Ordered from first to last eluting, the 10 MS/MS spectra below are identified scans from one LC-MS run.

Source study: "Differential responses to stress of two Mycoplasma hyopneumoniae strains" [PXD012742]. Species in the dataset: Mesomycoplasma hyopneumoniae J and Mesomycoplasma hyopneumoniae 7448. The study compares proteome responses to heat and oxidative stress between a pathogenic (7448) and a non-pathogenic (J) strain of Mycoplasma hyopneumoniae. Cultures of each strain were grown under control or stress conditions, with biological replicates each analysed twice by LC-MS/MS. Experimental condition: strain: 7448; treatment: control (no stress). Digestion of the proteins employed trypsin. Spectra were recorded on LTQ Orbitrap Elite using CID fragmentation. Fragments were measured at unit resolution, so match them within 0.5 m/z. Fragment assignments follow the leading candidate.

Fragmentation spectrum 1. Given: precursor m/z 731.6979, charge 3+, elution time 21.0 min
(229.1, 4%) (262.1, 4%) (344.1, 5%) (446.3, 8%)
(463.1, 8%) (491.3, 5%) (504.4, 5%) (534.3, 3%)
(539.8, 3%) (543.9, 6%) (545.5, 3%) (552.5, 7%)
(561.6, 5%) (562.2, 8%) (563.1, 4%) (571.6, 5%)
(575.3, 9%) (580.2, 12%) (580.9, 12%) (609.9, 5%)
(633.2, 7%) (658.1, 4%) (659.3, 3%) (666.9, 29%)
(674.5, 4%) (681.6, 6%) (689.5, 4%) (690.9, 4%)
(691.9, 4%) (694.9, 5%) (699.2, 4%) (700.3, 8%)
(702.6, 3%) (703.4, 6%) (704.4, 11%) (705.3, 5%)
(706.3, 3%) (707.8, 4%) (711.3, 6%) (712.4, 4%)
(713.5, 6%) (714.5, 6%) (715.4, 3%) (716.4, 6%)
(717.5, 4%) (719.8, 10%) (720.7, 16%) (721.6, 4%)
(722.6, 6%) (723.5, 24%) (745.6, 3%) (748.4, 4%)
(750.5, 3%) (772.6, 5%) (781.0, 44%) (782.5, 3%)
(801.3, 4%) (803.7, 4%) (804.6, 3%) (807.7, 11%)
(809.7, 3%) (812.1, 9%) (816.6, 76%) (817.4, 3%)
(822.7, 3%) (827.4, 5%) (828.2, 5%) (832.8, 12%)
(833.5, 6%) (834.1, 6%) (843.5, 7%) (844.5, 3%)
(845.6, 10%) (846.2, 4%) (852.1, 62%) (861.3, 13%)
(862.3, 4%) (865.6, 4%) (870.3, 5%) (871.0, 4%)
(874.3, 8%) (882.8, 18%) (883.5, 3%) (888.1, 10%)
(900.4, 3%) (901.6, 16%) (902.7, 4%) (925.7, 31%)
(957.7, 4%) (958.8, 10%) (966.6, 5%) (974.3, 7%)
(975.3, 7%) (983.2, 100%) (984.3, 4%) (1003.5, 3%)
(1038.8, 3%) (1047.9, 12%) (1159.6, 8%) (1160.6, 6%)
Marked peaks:
262.1,y2 +SR
446.3,y4 +AI
575.3,y5 +E
704.4,y6 +E
1003.5,y9 +GNQ
609.9,y11(2+) +KS
666.9,y12(2+) +N
723.5,y13(2+) +I
781.0,y14(2+) +D
816.6,y15(2+) +A
852.1,y16(2+) +A
925.7,y17(2+) +F
983.2,y18(2+) +D
1047.9,y19(2+) +E
229.1,b2 +VE
344.1,b3 +D
491.3,b4 +F
562.2,b5 +A
633.2,b6 +A
748.4,b7 +D
861.3,b8 +I
874.3,b16(2+)
705.3,y6 M+1
862.3,b8 M+1
Putative IDs:
1) VEDFAADINKSGNQEEAISR, fairly high
PTMs: none; Theoretical neutral mass: 2192.0346 Da; Bonds covered: 14 of 19

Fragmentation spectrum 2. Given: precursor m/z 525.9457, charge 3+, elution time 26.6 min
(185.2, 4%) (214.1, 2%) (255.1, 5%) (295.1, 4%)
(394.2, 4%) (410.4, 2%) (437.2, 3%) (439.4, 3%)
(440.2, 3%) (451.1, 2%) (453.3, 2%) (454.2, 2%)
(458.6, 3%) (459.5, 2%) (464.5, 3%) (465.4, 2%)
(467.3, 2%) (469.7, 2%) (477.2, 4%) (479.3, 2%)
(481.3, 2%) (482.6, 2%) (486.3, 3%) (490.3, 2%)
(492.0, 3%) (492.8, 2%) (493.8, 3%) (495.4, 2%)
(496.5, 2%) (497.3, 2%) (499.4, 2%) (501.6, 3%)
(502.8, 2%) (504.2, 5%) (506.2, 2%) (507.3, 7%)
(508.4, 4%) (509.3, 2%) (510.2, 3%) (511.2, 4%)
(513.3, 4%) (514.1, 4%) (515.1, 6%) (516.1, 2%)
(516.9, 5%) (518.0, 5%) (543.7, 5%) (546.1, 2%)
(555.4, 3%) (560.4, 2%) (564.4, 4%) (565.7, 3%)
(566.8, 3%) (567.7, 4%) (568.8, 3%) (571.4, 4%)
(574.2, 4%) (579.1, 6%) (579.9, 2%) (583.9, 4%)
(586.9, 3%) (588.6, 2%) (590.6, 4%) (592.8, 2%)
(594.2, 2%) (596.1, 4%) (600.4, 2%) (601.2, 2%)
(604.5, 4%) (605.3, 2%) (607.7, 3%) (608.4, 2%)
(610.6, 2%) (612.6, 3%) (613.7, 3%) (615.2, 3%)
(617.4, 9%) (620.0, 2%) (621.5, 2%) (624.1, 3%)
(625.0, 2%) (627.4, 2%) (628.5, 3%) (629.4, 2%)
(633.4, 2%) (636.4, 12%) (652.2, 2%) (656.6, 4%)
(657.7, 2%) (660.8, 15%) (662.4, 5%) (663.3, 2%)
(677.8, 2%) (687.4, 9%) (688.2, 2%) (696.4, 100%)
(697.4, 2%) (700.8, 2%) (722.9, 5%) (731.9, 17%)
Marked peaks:
617.4,y11(2+)
660.8,y12(2+) +S
696.4,y13(2+) +A
731.9,y14(2+) +A
185.2,b2 +LA
490.3,b5 +ASF
687.4,y13-H2O(2+)
Putative IDs:
1) LAASFDTAFHGTIPK, high
PTMs: none; Theoretical neutral mass: 1574.8093 Da; Bonds covered: 5 of 14

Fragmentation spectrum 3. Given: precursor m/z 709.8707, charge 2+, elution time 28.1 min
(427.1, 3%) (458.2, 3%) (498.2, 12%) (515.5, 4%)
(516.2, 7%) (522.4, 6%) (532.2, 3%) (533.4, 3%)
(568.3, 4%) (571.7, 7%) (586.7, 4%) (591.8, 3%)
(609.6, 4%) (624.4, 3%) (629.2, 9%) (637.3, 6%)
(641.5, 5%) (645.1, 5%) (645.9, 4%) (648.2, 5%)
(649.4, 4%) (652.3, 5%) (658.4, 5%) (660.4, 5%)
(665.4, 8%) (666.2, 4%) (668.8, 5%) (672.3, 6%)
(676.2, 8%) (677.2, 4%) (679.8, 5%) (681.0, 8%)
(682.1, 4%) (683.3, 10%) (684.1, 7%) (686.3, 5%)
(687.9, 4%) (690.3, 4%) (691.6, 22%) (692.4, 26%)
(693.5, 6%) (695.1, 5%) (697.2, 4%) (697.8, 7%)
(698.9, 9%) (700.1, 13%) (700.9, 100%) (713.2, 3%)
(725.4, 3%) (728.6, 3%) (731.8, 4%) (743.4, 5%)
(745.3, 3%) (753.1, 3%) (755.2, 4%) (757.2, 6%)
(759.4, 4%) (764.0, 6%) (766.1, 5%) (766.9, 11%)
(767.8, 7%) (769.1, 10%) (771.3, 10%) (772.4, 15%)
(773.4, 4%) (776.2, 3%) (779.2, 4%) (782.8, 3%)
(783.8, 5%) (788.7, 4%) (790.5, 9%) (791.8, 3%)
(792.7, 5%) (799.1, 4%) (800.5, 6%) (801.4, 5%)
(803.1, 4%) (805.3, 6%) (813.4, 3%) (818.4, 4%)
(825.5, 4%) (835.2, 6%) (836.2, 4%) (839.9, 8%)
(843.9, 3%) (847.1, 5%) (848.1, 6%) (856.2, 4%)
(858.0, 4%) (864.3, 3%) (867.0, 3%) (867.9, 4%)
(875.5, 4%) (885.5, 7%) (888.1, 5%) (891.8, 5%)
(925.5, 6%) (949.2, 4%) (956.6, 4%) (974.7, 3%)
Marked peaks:
790.5,y7
516.2,b5
629.2,b6 +I
772.4,y7-H2O
427.1,b4-H2O
498.2,b5-H2O
700.9,p-H2O(2+)
Putative IDs:
1) (-17.03)-QFVSAINSINNTK, fairly high
PTMs: cyclisation to pyroglutamate on the N-terminus; Theoretical neutral mass: 1417.7201 Da; Bonds covered: 2 of 12

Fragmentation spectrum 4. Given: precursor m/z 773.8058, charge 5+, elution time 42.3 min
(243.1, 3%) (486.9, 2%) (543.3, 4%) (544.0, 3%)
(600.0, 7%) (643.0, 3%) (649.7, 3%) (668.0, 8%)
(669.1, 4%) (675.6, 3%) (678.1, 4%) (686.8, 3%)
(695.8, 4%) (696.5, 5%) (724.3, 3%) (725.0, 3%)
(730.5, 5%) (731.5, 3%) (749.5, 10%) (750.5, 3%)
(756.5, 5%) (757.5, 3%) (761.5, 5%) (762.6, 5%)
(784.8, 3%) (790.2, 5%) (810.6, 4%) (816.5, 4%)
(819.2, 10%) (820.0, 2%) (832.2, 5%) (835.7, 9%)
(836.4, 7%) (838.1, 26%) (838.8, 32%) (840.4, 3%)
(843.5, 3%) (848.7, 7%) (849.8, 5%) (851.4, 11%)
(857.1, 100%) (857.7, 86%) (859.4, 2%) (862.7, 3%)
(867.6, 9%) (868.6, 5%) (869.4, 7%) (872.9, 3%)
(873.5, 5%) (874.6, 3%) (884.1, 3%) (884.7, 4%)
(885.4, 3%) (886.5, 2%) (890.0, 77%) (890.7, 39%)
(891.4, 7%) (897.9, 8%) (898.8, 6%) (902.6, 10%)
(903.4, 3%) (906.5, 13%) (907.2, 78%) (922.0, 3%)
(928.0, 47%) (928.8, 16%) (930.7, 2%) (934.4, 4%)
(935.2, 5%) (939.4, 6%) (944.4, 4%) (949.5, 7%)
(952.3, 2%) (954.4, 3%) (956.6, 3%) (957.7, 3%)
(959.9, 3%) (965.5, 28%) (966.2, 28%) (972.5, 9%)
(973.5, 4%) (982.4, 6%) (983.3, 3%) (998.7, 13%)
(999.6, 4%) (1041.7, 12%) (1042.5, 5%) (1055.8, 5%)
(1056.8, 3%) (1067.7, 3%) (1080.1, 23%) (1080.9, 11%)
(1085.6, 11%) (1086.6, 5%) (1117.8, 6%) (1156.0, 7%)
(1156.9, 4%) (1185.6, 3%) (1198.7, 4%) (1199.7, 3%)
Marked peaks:
756.5,y6
897.9,y15(2+)
819.2,y21(3+)
838.1,y22(3+) +G
857.1,y23(3+) +G
890.0,y24(3+) +V
928.0,y25(3+) +L
965.5,y26(3+) +L
243.1,b2 +IE
972.5,b9
1198.7,b11 +LL
966.2,b27(3+)
851.4,y7-H2O or y23-NH3(3+)
1085.6,b10 or b21(2+)
757.5,y6 M+1
973.5,b9 M+1
1199.7,b11 M+1
Putative IDs:
1) IEASDLDEVLLVGGSTRM(+15.99)PAVQSMIEHTLNKKPNR, fairly high
2) IEASDLDEVLLVGGSTRMPAVQSM(+15.99)IEHTLNKKPNR, very low
PTMs: oxidation on M18; Theoretical neutral mass: 3863.9874 Da; Bonds covered: 10 of 34

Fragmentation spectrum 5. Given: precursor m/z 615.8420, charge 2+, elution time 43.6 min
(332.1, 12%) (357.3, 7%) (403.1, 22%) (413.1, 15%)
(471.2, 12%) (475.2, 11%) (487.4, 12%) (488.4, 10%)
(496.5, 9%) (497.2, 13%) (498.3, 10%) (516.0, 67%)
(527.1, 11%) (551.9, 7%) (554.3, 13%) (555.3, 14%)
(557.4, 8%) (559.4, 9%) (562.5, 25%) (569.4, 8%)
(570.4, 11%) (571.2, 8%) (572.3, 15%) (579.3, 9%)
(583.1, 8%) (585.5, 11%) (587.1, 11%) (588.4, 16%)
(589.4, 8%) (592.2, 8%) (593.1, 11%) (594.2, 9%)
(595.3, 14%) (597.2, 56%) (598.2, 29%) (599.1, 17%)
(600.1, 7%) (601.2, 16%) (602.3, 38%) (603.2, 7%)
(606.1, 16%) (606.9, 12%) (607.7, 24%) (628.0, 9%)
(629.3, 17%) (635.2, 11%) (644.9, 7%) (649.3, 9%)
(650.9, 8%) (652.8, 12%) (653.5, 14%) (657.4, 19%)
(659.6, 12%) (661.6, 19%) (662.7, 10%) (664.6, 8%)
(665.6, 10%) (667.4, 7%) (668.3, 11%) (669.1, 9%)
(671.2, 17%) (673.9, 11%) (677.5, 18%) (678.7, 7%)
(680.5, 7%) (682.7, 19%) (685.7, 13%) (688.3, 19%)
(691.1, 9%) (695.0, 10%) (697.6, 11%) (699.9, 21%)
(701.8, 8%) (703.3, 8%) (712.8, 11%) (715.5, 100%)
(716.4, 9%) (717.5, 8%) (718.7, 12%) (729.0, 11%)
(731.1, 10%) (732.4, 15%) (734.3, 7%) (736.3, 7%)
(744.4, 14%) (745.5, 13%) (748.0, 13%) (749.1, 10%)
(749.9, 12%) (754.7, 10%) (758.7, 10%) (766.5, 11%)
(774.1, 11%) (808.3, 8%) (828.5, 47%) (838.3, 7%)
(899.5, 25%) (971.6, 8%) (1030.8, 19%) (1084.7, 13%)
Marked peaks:
487.4,y4
602.3,y5 +D
715.5,y6 +I
828.5,y7 +I
899.5,y8 +A
516.0,y9(2+) +M
332.1,b3 +AEM
403.1,b4 +A
629.3,b6 +II
744.4,b7 +D
971.6,b9 +NL
603.2,y5 M+1
716.4,y6 M+1
Putative IDs:
1) AEMAIIDNLLK, high
PTMs: none; Theoretical neutral mass: 1229.6690 Da; Bonds covered: 7 of 10

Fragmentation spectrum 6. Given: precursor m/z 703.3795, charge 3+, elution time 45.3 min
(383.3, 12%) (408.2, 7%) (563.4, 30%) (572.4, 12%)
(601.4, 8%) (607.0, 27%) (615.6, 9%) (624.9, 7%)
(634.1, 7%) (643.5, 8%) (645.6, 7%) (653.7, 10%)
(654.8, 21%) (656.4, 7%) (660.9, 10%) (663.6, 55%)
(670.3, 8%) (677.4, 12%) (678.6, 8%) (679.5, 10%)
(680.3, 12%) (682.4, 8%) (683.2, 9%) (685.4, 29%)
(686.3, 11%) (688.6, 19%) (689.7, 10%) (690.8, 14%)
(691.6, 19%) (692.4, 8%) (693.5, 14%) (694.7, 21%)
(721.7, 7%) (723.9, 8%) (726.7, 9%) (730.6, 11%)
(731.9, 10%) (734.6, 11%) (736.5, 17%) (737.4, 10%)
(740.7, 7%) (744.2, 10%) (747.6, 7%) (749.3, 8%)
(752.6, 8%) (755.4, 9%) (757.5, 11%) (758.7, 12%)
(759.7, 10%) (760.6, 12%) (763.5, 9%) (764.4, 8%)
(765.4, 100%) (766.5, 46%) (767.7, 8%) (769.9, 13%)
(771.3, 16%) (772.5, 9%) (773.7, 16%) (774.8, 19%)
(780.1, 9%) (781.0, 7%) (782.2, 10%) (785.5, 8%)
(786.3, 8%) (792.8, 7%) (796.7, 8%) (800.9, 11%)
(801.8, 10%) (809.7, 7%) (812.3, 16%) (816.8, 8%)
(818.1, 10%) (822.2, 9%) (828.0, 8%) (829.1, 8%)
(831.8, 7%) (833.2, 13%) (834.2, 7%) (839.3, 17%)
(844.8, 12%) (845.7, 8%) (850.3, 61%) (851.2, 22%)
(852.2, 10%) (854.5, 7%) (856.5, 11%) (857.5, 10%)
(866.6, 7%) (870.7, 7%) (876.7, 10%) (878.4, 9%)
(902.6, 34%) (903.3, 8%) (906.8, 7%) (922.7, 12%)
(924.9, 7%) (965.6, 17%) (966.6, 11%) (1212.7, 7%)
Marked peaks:
408.2,y4
765.4,y7 +PFL
878.4,y8 +L
965.6,y9 +S
670.3,b6
757.5,b7 +S
856.5,b8 +V
572.4,b11(2+) +STV
1212.7,b12-H2O
663.6,b13-H2O(2+)
766.5,y7 M+1
966.6,y9 M+1
Putative IDs:
1) INLSNQSVSTVSLPFLGM(+15.99)GK, fairly high
PTMs: oxidation on M18; Theoretical neutral mass: 2107.0983 Da; Bonds covered: 7 of 19

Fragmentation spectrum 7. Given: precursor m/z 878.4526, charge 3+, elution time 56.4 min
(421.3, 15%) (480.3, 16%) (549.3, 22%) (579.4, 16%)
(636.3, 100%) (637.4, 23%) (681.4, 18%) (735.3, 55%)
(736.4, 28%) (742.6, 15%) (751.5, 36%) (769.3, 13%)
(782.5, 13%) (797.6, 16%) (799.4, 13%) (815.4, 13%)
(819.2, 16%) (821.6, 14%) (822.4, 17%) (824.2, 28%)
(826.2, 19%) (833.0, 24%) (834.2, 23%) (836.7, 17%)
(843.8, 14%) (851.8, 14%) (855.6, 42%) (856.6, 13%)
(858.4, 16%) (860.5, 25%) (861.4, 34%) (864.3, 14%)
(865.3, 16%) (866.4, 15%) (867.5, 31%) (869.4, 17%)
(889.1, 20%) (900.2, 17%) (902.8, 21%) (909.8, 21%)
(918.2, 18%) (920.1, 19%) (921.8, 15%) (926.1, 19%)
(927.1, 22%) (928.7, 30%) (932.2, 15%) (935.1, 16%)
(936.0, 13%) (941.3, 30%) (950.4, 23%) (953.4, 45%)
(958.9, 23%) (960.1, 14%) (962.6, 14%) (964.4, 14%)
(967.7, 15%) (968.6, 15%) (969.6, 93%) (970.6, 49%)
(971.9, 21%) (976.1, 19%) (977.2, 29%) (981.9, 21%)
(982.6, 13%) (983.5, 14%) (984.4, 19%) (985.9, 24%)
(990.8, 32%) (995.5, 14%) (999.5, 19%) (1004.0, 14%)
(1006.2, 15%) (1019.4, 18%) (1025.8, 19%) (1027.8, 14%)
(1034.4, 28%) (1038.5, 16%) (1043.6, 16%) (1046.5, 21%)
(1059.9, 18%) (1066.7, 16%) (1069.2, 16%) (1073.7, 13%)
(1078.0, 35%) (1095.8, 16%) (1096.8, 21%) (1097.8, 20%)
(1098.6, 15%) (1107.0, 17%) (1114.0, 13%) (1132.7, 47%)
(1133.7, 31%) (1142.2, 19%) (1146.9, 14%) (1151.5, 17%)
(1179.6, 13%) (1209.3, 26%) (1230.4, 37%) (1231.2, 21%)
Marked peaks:
480.3,y4
579.4,y5 +V
855.6,y7 +YL
1096.8,y10 +GAI
1230.4,y22(2+)
1078.0,b20(2+)
867.5,b8-H2O
856.6,y7 M+1
Putative IDs:
1) SSNPEKEISTSLYTGAIYLVFDAK, high
PTMs: none; Theoretical neutral mass: 2632.3272 Da; Bonds covered: 5 of 23

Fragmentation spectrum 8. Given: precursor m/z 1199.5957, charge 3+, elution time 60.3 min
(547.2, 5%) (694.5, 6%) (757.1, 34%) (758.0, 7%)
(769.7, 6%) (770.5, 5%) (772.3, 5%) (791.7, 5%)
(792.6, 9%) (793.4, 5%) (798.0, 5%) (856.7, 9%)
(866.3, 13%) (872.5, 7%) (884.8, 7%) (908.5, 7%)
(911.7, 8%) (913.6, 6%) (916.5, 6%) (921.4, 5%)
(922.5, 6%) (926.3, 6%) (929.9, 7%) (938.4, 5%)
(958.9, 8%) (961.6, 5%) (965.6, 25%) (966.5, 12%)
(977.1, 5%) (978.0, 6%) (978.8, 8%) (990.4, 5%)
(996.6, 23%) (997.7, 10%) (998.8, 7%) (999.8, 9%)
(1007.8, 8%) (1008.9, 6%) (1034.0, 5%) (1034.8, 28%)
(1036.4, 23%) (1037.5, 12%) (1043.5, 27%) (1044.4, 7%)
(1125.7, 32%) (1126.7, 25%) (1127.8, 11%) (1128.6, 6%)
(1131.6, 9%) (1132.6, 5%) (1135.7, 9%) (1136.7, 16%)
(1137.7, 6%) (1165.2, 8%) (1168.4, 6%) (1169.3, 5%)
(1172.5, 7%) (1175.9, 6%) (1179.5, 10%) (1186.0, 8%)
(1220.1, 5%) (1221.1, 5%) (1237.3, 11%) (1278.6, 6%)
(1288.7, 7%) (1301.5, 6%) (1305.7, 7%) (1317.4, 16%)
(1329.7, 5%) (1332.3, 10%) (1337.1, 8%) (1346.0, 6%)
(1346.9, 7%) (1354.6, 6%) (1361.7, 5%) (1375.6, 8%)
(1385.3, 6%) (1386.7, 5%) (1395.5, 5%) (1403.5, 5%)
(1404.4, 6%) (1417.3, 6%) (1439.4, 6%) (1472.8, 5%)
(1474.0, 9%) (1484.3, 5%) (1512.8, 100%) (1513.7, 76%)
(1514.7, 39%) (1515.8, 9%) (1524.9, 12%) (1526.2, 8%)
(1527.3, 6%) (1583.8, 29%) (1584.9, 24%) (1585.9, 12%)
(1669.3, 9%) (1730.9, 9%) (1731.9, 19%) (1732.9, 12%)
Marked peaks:
908.5,y8
965.6,y9 +G
1036.4,y10 +A
1512.8,y14
757.1,y14(2+)
1583.8,y15 +A
792.6,y15(2+)
1730.9,y16 +F
958.9,y18(2+) +SV
1131.6,y21(2+) +MDV
996.6,b10
1125.7,b11 +E
1007.8,b19(2+)
1043.5,b20(2+) +A
966.5,y9 M+1
997.7,b10 M+1
1037.5,y10 M+1
1126.7,b11 M+1
1513.7,y14 M+1
1584.9,y15 M+1
Putative IDs:
1) ARDAVGTVLLEPIMDVSVFAPSEYAGDVM(+15.99)GDLSR, high
PTMs: oxidation on M29; Theoretical neutral mass: 3595.7538 Da; Bonds covered: 10 of 33

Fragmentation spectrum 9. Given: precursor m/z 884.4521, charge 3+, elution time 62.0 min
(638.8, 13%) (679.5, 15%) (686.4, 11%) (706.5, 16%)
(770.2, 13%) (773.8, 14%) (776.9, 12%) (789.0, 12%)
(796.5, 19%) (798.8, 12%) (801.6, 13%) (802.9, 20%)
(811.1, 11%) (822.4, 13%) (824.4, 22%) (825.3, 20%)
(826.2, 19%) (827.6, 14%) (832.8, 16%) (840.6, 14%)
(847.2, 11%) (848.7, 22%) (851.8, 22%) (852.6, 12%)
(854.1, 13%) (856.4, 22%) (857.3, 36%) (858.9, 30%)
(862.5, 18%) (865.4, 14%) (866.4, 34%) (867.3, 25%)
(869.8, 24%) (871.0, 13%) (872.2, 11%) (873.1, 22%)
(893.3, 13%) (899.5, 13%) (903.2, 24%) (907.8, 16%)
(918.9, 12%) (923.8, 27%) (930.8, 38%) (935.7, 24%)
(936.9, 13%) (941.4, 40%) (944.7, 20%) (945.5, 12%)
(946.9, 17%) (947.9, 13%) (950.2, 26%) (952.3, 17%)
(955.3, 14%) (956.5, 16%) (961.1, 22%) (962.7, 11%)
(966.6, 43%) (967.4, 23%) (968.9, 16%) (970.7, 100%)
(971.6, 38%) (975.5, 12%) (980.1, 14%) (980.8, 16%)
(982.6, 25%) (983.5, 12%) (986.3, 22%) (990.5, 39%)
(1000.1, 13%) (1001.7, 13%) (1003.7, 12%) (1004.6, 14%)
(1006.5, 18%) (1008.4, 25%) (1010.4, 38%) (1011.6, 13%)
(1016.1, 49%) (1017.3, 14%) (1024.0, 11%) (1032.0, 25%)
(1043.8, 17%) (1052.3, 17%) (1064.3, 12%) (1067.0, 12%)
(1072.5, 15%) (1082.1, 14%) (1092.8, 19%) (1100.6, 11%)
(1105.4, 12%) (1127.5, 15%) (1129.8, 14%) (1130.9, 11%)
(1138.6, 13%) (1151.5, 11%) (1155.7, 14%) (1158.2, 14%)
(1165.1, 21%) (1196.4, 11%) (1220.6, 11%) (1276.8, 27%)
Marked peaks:
862.5,y7
975.5,y8 +I
1072.5,y9 +P
1082.1,y20(2+)
1138.6,y21(2+) +I
1001.7,b9
Putative IDs:
1) FLDIDGNLLSSTVFGPIDETNDIR, fairly high
PTMs: none; Theoretical neutral mass: 2650.3126 Da; Bonds covered: 6 of 23

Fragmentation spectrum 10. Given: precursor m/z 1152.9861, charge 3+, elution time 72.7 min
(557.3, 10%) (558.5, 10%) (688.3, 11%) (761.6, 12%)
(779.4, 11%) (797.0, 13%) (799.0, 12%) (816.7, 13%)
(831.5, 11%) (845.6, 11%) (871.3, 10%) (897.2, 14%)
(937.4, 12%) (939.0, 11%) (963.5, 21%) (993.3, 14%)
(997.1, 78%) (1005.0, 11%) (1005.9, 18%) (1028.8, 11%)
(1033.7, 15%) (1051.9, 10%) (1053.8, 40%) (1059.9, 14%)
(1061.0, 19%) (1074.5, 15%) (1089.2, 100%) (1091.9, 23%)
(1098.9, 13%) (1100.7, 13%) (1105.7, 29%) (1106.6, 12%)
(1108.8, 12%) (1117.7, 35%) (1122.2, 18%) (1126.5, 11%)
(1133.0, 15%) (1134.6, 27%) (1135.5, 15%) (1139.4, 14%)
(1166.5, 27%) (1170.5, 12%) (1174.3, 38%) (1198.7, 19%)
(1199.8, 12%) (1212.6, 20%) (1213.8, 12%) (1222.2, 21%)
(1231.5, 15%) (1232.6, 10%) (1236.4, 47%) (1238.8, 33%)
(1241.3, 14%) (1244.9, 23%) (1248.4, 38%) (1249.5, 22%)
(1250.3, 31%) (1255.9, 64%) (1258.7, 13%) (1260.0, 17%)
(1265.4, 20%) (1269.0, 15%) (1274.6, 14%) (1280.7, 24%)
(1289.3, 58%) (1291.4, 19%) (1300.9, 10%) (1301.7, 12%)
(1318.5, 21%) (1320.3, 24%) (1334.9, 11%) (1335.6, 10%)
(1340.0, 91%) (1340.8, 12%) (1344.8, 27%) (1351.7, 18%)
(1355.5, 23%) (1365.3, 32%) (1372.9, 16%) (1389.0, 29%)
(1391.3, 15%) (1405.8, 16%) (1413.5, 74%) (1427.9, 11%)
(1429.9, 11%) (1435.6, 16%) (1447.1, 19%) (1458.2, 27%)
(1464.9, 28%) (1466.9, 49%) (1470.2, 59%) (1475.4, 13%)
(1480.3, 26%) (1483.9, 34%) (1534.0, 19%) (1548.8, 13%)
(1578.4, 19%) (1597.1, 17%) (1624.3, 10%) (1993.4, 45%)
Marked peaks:
1255.9,y11
1483.9,y13 +EV
1597.1,y14 +I
1993.4,y18
997.1,y18(2+)
1053.8,y19(2+) +I
1089.2,y20(2+) +A
1174.3,y22(2+) +GI
1238.8,y23(2+) +E
1289.3,y24(2+) +T
1340.0,y25(2+) +T
1413.5,y26(2+) +F
1470.2,y27(2+) +L
779.4,b7
1280.7,b12
1351.7,b13 +A
1464.9,b14 +I
1548.8,b29(2+)
1466.9,y13-NH3
963.5,b9-H2O
1534.0,y28(2+) or a15
Putative IDs:
1) VGM(+15.99)SQLFTTEGIAIPVSIIEVPENIVTKIITK, fairly high
PTMs: oxidation on M3; Theoretical neutral mass: 3455.9201 Da; Bonds covered: 13 of 31